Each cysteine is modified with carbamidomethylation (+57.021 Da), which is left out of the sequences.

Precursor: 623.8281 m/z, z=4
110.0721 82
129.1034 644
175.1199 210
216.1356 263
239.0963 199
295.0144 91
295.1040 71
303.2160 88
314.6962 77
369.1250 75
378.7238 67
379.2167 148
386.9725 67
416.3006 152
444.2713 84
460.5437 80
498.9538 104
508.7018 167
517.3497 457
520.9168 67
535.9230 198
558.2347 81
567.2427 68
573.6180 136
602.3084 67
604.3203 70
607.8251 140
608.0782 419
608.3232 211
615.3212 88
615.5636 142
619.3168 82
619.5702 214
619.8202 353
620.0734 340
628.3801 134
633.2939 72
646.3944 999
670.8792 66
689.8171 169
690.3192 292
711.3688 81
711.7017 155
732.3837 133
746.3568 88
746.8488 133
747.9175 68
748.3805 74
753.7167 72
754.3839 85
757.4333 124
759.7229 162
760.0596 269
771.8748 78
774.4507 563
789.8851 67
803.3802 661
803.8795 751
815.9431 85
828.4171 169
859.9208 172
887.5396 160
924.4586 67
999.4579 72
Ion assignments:
* 110.0721 = imm H
* 175.1199 = y1
* 216.1356 = b2
* 303.2160 = y2
* 314.6962 = y5-H2O^2
* 378.7238 = y6-H2O^2
* 379.2167 = y6-NH3^2
* 416.3006 = y3
* 444.2713 = y7^2
* 517.3497 = y4
* 535.9230 = b13^3
* 573.6180 = b14^3
* 607.8251 = parent-CH4SO^4
* 619.5702 = parent-NH3^4
* 619.8202 = parent-NH3^4+i
* 620.0734 = parent-NH3^4+2i
* 628.3801 = y5-H2O
* 646.3944 = y5
* 689.8171 = b11^2
* 746.3568 = b12^2
* 759.7229 = y18^3
* 760.0596 = y18^3+i
* 774.4507 = y6
* 803.3802 = b13^2
* 803.8795 = b13^2+i
* 815.9431 = y13^2
* 859.9208 = b14^2
* 887.5396 = y7
* 999.4579 = b8
Putative peptide: SKEQM(+15.99)ELHHQNLNLQETLKR [high]
Mods: oxidation on M5 | Elemental formula: C104H174N34O35S | Error: +9.3 ppm | Cleavages seen: 12 of 19 | Organism: Homo sapiens

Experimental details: Sample source (organism): Homo sapiens. Protein digestion was performed with trypsin. Fragmented by HCD.